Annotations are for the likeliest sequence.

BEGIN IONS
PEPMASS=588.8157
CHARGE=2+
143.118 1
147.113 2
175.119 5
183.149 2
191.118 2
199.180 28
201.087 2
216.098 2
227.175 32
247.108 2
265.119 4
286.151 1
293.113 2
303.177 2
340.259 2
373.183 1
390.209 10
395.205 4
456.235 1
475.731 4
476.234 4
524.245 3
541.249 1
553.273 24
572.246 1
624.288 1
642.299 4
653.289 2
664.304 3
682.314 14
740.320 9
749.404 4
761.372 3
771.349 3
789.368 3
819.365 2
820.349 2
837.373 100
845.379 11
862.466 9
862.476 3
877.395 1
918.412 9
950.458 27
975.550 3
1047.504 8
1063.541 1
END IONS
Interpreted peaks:
y1 +R	175.119
y3 +GY	395.205
y4 +E	524.245
y5 +E	653.289
y6 +S	740.320
y7 +P	837.373
y8 +L	950.458
y8(2+)	475.731
y9 +I	1063.541
b2 +II	227.175
b3 +L	340.259
y7-18	819.365
y7-17	820.349
a2	199.180
y8(2+) M+1	476.234
Match: IILPSEEGYR
Conf.: 99%
Modified residues: none; Error: -1.5 ppm; Matched intensity: 62%; Cleavages seen: 8 of 9; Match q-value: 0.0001; Protein match: rRNA N(6)-adenosine-methyltransferase ZCCHC4 (Zcchc4, Q8BKW4); Location: 367-376; Order not fixed by the main ion series: G8-Y9

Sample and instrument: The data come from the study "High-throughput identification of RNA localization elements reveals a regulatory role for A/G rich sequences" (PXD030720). Sample from Mus musculus. The sample: material: RNA pull-down eluate from differentiated neuronal cell lysate; extract: desthiobiotinylated RNA affinity purification. Protein digestion was performed with trypsin. What were the spectra measured on? Q Exactive HF. These are deconvoluted peaks, so an ion of higher charge, the precursor included, can appear at its 1+ m/z.